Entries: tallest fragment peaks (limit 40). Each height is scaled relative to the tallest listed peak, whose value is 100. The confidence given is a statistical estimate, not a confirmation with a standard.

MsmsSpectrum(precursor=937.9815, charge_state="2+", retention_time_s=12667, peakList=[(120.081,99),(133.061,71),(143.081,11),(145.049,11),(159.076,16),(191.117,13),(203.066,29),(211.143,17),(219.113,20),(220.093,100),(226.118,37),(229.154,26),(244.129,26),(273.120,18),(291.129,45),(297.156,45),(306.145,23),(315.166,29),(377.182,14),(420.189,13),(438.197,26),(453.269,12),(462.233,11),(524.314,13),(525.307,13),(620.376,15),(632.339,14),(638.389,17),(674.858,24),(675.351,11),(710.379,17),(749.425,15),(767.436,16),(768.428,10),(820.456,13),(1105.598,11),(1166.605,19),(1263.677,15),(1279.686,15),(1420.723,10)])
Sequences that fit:
1. AATAPLLEAVDNLSAFASN [99%]
Mods: none; Precursor mass error: +3.4 ppm; From protein: Talin-1 (TLN1, Q9Y490); Protein positions: 1560-1578; Measured neutral mass: 1873.948 Da; Residues the ladder does not order: P5-L6, A9-N12, S14-A15
Marked peaks:
m/z 120.081: imm(F)
m/z 133.061: y1
m/z 143.081: b2
m/z 159.076: internal SA
m/z 191.117: internal AF-CO
m/z 203.066: y2-NH3
m/z 211.143: internal PL
m/z 219.113: internal AF
m/z 220.093: y2
m/z 226.118: b3-H2O
m/z 244.129: b3
m/z 273.120: y3-H2O
m/z 291.129: y3
m/z 297.156: b4-H2O
m/z 306.145: internal SAF
m/z 315.166: b4
m/z 377.182: internal SAFA
m/z 420.189: y4-H2O
m/z 438.197: y4
m/z 453.269: internal PLLE
m/z 525.307: b6
m/z 620.376: b7-H2O
m/z 638.389: b7
m/z 749.425: b8-H2O
m/z 767.436: b8
m/z 820.456: b9-H2O
m/z 1166.605: b12
m/z 1279.686: b13
m/z 1420.723: b15-NH3

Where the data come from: Species: Homo sapiens. Recorded for this sample: material: FFPE prostate tissue; method: super-SILAC spike-in, SAX fractionation, Q Exactive. Fragmentation was done with HCD.